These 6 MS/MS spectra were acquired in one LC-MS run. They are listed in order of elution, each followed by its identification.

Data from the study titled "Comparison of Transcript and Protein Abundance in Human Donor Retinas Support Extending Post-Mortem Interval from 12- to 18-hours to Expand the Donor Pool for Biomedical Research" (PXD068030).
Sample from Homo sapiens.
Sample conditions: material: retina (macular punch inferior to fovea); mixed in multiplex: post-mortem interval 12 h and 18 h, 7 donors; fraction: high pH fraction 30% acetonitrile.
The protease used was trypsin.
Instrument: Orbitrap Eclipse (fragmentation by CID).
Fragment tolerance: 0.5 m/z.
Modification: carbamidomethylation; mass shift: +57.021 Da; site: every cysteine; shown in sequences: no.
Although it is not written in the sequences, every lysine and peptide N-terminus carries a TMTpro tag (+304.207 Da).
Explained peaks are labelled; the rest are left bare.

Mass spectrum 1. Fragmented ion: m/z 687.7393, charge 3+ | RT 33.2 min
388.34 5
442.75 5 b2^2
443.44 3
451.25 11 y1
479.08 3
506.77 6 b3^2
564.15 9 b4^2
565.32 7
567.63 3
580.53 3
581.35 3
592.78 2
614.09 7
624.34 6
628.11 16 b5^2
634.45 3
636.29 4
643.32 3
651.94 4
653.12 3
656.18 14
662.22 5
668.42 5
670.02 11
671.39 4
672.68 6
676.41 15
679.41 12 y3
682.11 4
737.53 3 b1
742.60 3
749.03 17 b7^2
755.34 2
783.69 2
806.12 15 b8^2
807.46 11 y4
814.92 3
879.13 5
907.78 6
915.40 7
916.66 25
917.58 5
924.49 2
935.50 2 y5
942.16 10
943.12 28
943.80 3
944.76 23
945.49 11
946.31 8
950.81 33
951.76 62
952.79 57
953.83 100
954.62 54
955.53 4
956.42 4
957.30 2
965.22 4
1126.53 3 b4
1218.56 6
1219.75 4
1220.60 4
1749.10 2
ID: KFQNQQNNK (confidence 90%)
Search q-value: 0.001 | Observed mass: 2060.196 Da

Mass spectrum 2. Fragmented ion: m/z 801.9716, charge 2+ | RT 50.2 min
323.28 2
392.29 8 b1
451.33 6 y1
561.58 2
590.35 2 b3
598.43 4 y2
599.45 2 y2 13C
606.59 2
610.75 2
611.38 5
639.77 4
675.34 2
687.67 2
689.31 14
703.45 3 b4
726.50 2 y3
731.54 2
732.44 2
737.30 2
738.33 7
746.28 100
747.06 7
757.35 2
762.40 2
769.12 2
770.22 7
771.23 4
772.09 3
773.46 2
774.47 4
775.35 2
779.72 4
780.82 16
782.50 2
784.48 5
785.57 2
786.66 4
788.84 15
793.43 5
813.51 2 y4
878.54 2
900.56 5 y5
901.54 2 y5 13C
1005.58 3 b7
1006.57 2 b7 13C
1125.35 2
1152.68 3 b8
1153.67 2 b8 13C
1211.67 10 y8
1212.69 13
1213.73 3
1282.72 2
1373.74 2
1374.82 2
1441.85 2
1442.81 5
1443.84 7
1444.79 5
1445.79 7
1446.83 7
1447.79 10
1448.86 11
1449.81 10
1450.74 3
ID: SPTLSSQFK (confidence 90%)
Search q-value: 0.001 | Observed mass: 1601.929 Da

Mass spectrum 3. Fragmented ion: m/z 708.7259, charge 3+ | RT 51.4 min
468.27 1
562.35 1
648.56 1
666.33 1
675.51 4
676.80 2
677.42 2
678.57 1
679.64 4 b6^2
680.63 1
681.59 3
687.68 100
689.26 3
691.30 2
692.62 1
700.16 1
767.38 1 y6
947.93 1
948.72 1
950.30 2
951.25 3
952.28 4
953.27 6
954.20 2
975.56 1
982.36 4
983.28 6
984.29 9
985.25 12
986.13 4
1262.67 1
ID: YVVVCKPM[+15.9949]SNFR (confidence 90%)
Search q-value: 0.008 | Observed mass: 2123.156 Da

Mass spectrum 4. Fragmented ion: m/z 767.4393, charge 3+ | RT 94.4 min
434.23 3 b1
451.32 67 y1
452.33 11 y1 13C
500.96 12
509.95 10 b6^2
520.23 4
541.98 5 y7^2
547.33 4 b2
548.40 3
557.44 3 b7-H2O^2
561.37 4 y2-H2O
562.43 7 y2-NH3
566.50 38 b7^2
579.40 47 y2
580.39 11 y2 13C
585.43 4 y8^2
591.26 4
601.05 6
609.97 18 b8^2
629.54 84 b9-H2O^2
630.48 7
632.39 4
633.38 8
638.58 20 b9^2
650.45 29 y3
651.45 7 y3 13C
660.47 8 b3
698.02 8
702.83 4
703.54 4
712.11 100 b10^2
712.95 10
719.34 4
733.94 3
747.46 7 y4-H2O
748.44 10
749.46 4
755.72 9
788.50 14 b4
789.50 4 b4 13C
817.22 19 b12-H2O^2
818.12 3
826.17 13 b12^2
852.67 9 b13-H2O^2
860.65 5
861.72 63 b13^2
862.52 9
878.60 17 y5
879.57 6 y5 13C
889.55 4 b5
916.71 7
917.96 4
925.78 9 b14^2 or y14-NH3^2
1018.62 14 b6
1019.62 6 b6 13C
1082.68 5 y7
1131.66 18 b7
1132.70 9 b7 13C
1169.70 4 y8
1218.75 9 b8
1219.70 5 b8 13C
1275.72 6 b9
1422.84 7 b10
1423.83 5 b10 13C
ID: ELLQTELSGFLDAQK (confidence 99%)
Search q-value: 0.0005 | Observed mass: 2299.296 Da

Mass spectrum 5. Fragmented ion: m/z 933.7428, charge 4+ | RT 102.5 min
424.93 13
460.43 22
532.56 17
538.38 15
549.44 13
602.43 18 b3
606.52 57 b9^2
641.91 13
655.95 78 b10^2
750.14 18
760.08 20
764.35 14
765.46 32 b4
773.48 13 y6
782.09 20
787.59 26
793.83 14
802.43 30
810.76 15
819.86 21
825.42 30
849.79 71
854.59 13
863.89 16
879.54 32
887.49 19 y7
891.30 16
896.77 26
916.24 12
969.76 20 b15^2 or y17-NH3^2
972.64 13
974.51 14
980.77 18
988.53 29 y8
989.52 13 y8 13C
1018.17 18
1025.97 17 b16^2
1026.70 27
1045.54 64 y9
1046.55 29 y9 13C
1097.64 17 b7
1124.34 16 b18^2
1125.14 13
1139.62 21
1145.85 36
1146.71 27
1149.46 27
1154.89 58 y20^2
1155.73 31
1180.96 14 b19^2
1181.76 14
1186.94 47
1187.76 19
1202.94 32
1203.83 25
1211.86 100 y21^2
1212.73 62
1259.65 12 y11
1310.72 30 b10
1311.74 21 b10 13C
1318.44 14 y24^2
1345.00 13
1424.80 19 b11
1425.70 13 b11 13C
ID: LALYTACGGVNPQQCLPVLLDVGTNNEELLR (confidence 90%)
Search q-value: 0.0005 | Observed mass: 3730.942 Da

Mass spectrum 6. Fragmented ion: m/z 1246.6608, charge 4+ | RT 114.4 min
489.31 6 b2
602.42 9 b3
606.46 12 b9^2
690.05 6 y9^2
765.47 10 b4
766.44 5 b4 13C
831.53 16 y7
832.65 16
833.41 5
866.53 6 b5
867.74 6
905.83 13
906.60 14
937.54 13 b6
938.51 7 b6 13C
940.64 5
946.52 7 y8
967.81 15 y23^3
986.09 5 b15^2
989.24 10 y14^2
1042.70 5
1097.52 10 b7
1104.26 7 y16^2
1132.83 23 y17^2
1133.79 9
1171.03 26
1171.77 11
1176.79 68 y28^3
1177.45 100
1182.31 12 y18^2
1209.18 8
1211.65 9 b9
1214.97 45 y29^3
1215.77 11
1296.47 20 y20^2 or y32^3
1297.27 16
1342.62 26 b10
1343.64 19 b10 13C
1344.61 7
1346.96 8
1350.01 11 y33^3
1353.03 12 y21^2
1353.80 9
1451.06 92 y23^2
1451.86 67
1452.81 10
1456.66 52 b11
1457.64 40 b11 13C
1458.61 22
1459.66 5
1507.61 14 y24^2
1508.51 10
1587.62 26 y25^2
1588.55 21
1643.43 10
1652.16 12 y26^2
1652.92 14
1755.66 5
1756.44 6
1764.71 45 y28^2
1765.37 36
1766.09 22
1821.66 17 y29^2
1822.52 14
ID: LALYTACGGMNPQECLPVILDVGTENEELLKDPLYIGLR (confidence 99%)
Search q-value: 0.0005 | Observed mass: 4982.614 Da